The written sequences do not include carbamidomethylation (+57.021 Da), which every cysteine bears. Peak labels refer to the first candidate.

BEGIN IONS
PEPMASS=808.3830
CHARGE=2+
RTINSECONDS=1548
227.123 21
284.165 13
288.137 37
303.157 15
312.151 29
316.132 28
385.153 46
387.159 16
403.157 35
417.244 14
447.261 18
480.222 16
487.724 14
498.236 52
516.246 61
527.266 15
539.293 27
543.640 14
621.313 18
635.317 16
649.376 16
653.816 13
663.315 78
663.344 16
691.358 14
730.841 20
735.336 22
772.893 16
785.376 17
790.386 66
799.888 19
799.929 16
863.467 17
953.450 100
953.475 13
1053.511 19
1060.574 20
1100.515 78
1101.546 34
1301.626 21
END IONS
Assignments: y7+ 790.386 | y8+ +Y 953.450 | y9+ +F 1100.515 | y12++ +CSL 730.841 | b2+ +[Acetyl]-LC 316.132 | b3+ +S 403.157 | b4+ +L 516.246 | b5+ +F 663.315 | b3-H2O+ 385.153 | b4-H2O+ 498.236 | a2+ 288.137 | a5+ 635.317 | p-NH3++ 799.888
What it could be:
1. [Acetyl]-LCSLFYTNEEVAK 90%
PTMs: acetylation on the N-terminus; Elemental formula: C72H110N16O24S; Intensity explained: 57%; Cleavages seen: 6 of 12; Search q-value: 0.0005; Protein match: Matrin-3 (MATR3, P43243); Position in protein: 805-817; Species: Homo sapiens; Order taken from the database: T7-K13

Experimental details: Organism: Homo sapiens. Sample details: strain: HIEC-6; treatment: anti-Golm1 (GP73) antibody pull-down; extract: immunoprecipitation. Digest: trypsin. Mass spectrometer used: Bruker Daltonics timsTOF series.